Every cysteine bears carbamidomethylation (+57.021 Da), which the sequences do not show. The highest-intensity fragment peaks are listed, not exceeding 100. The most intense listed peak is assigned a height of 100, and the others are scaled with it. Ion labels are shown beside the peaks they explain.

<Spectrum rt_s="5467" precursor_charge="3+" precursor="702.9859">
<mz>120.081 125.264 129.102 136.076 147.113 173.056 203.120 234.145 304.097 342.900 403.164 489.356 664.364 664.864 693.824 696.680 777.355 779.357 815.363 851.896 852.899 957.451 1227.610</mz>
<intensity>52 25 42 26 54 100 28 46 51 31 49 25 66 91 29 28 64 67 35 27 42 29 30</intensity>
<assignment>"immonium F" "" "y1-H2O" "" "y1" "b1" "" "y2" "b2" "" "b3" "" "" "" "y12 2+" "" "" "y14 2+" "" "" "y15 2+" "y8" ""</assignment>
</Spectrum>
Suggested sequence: [Carbamyl]-EMVFGNCGVLHCPSLESK
Confidence: low, 40%
Observed mass: 2105.936 Da

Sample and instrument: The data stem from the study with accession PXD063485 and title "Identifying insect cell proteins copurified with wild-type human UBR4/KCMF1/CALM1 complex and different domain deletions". The origin of the sample is Trichoplusia ni. Sample conditions: strain: High Five cells; material: purified recombinant human UBR4/KCMF1/CALM1 complex with copurified insect proteins; extract: HisTrap affinity and size-exclusion purification. The peptides come from proteins digested with trypsin. MS/MS on Orbitrap Exploris 480, fragmentation by HCD.